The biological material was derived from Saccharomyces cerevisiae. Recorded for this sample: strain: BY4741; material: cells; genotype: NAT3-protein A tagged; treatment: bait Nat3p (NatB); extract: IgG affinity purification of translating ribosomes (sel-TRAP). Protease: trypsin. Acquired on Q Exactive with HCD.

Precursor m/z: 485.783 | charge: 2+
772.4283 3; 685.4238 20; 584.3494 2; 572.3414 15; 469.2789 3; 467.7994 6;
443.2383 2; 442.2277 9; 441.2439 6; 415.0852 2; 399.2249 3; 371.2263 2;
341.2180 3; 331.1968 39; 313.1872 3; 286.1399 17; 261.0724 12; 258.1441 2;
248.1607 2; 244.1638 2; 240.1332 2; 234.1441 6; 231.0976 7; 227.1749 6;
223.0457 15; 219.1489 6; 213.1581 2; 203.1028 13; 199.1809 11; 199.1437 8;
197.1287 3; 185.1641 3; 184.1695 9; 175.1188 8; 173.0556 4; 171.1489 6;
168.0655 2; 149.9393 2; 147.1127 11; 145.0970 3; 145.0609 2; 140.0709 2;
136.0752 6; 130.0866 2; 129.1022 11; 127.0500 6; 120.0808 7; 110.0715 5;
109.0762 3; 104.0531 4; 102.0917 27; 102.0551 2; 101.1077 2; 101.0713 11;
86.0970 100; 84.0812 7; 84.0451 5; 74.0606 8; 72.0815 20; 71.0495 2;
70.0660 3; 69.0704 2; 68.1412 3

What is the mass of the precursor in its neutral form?
969.551 Da = 2 × (m/z − 1.00728).

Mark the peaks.
mz,ion
70.07,immonium P
84.05,immonium Q-17
84.08,immonium K-17
86.10,immonium L/I
101.07,immonium Q
101.11,immonium K
129.10,y(1)-18
130.09,y(1)-17
145.06,a(2)
147.11,y(1)
173.06,b(2)
199.18,int IL-28
227.17,int IL
234.14,y(2)
258.14,a(3)
286.14,b(3)
313.19,y(3)-18
331.20,y(3)
371.23,a(4)
399.22,b(4)
441.24,y(4)-18
442.23,y(4)-17
572.34,y(5)
685.42,y(6)

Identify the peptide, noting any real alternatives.
GDILIQPSK
P(correct): 99%
Competing matches: none found